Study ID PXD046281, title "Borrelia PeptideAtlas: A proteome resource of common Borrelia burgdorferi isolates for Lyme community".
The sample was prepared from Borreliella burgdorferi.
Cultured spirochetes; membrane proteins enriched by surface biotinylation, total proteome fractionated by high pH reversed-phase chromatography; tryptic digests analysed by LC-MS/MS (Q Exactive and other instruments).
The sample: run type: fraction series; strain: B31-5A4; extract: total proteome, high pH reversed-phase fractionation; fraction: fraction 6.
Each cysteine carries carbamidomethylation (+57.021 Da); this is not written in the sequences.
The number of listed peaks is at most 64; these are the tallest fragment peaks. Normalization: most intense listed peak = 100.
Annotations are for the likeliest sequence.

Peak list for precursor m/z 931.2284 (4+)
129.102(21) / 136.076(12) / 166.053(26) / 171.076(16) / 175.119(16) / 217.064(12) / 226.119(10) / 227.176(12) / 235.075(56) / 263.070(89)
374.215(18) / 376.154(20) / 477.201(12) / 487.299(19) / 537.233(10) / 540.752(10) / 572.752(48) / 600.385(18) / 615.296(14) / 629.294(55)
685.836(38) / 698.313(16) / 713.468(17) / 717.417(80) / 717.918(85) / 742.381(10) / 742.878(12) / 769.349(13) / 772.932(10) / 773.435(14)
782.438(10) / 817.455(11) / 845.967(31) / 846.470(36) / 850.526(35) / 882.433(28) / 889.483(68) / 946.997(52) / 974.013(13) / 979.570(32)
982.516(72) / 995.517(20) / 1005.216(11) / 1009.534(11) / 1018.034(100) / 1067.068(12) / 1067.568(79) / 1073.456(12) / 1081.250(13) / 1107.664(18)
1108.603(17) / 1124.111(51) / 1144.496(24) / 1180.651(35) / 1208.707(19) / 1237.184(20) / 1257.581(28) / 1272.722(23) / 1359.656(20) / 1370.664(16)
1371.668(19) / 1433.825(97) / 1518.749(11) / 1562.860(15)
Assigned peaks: {"y19(2+)": 1018.034, "y12": 1433.825, "M(+15.99)D internal": 263.070, "y12(2+)+i": 717.918, "y12(2+)": 717.417, "y20(2+)": 1067.568, "y18(2+)": 982.516, "y16(2+)": 889.483, "M(+15.99)D-CO internal": 235.075, "y17(2+)": 946.997, "y21(2+)": 1124.111, "y15(2+)+i": 846.470, "y22(2+)": 1180.651, "y7": 850.526, "y8": 979.570, "y15(2+)": 845.967, "y24(2+)": 1272.722, "y23(2+)": 1237.184, "y10": 1208.707, "y4": 487.299, "y5": 600.385, "y3": 374.215, "y9": 1107.664, "y6": 713.468, "y1": 175.119, "y13": 1562.860, "y13-H2O(2+)+i": 773.435, "IL internal": 227.176, "y14(2+)": 817.455, "PQ internal": 226.119, "y13-H2O(2+)": 772.932}
Putative IDs:
* (+42.01)-NM(+15.99)ITGAAQM(+15.99)DAAILLVAADSGAEPQTKEHLLLAQR: 0.99
Mods: acetylation on the N-terminus, oxidation on M2 and oxidation on M9 | Monoisotopic mass: 3720.8815 Da | Mass error: +0.8 ppm | Intensity explained: 67%